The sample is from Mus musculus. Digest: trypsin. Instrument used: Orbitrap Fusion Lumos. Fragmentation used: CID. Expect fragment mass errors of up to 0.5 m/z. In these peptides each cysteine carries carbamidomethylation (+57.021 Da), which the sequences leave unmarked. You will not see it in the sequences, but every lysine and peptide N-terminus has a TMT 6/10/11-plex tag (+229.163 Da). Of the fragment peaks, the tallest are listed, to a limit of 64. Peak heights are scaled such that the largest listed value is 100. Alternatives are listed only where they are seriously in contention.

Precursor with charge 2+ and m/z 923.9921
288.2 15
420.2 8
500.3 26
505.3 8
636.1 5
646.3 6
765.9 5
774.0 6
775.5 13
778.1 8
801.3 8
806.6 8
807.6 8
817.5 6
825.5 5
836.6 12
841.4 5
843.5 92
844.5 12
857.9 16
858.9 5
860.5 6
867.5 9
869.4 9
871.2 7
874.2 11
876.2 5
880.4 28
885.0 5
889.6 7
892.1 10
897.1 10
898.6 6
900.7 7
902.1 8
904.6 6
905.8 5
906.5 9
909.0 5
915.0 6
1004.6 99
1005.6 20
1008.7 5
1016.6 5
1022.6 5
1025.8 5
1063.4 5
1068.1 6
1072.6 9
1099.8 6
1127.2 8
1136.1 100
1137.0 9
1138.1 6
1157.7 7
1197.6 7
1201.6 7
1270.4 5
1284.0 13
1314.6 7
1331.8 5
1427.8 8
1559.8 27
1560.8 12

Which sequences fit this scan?
#1 W[Trp->Kynurenin]ILENDPTELDLR (0.90)

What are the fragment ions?
288.2: y2, 843.5: y7, 1072.6: y9, 1201.6: y10, 420.2: b1, 646.3: b3, 775.5: b4, 889.6: b5, 1004.6: b6, 1331.8: b9, 1559.8: b11, 825.5: y7-H2O, 505.3: a2, 915.0: parent-H2O(2+), 844.5: y7 isotope, 1005.6: b6 isotope, 1560.8: b11 isotope

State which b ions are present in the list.
b1, b3, b4, b5, b6, b9 and b11.

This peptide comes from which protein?
E3 ubiquitin-protein ligase NEDD4 (Nedd4, P46935), residues 674 to 686.

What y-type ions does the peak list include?
y2, y7, y9 and y10.